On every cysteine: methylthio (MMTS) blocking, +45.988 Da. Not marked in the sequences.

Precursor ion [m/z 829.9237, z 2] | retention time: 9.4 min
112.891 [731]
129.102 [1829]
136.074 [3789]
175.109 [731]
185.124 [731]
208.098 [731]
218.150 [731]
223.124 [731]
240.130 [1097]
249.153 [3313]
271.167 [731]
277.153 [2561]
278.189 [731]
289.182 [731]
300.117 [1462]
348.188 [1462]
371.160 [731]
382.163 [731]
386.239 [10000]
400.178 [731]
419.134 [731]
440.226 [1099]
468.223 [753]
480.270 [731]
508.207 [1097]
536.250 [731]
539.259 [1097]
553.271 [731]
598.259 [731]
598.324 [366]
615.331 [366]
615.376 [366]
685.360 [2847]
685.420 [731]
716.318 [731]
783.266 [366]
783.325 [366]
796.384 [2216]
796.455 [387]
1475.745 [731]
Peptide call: YIAVGNEVQPSDPAAK
Probability: 90%
Modifications: none; Monoisotopic mass: 1657.8312 Da; Mass error: +1.0 ppm; Explained intensity: 67%; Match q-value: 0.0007; Protein's organism: Corchorus olitorius; Precursor neutral mass: 1657.833 Da; Order not shown by the fragments: Y1-I2, V4-Q9, P10-D12, A15-K16
Matched peaks: [(129.102, "y1-H2O"), (136.074, "imm. Y"), (185.124, "int IA"), (218.150, "y2"), (240.130, "int PAA"), (249.153, "a2"), (277.153, "b2"), (289.182, "y3"), (300.117, "int PSD"), (348.188, "b3"), (371.160, "int SDPA"), (386.239, "y4"), (400.178, "int VGNE"), (685.360, "y7"), (796.384, "y8-NH3")]

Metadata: Sample source (organism): Corchorus olitorius. Sample conditions: run type: fraction series; material: seedling extracellular matrix; extract: CaCl2-extracted cell wall proteins; itraq mix: uninfected control (114), Macrophomina phaseolina infected 24 h (115), 48 h (116), 96 h (117); fraction: SCX fraction 8. Digestion enzyme: trypsin. Instrument used: TripleTOF 6600.